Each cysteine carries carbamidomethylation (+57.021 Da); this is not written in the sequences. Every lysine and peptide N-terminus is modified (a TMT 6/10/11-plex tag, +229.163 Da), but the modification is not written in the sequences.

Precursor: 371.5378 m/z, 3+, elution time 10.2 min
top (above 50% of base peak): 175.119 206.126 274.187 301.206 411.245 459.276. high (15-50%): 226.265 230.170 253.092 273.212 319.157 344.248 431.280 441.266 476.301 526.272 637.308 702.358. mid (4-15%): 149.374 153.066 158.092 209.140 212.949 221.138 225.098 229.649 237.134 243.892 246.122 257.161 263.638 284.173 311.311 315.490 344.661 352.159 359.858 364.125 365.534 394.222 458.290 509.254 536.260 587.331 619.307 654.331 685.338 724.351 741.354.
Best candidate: AASQDHVR [almost certain]
Mods: only the fixed ones
Calculated mass: 1111.5937 Da
Matched intensity: 82%
Bonds covered: 7 of 7
Protein: Nitric oxide synthase-interacting protein (NOSIP, Q9Y314)
Location: 105-112
Organism: Homo sapiens
Measured neutral mass: 1111.592 Da
Fragment assignments: 158.092 is y1-NH3, 175.119 is y1, 206.126 is y3++, 209.140 is HV-CO internal, 225.098 is DH-CO internal, 230.170 is tag ion, 237.134 is HV internal, 253.092 is DH internal, 257.161 is y2-NH3, 263.638 is y4++, 273.212 is a1, 274.187 is y2, 301.206 is b1, 319.157 is y5-NH3++, 344.248 is a2, 352.159 is DHV internal, 365.534 is precursor-H2O+++, 394.222 is y3-NH3, 411.245 is y3, 431.280 is a3, 441.266 is b3-H2O, 459.276 is b3, 526.272 is y4, 587.331 is b4, 637.308 is y5-NH3, 654.331 is y5, 685.338 is b5-NH3, 702.358 is b5, 741.354 is y6

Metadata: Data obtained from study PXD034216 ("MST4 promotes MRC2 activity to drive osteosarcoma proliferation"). Taxonomy: Homo sapiens. Recorded for this sample: strain: SaOS-2; material: osteosarcoma cells; tmt mix: MST4 overexpression and empty vector control, three replicates each. Proteolytic enzyme: trypsin. Mass spectrometer Orbitrap Fusion, fragmentation HCD.